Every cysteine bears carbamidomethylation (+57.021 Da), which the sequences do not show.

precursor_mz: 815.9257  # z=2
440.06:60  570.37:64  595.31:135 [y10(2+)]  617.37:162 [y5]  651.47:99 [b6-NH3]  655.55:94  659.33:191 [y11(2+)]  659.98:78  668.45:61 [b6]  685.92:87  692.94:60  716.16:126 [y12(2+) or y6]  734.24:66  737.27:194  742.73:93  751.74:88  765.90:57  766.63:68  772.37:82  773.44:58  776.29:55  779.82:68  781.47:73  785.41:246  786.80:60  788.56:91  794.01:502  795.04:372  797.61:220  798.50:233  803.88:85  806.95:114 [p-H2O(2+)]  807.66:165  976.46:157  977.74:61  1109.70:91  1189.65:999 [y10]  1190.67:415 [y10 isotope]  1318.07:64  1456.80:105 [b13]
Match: TVIKPESCVPCGKR
Est. probability: 0.99
Mods: only the fixed ones; Monoisotopic mass: 1629.8331 Da; Precursor mass error: +2.3 ppm; Matched intensity: 39%; Bonds covered: 5 of 13; Protein: Rac GTPase-activating protein 1 (Racgap1, Q9WVM1); Species: Mus musculus

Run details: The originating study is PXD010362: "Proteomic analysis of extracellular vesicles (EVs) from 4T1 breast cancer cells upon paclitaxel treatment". The biological material was derived from Mus musculus. Sample details: strain: 4T1; material: extracellular vesicles; treatment: vehicle (cremophor); time: 72 h; medium: EV-depleted medium with 5% FBS. Instrument used: LTQ Orbitrap Elite. Fragment m/z values are accurate only to about 0.5.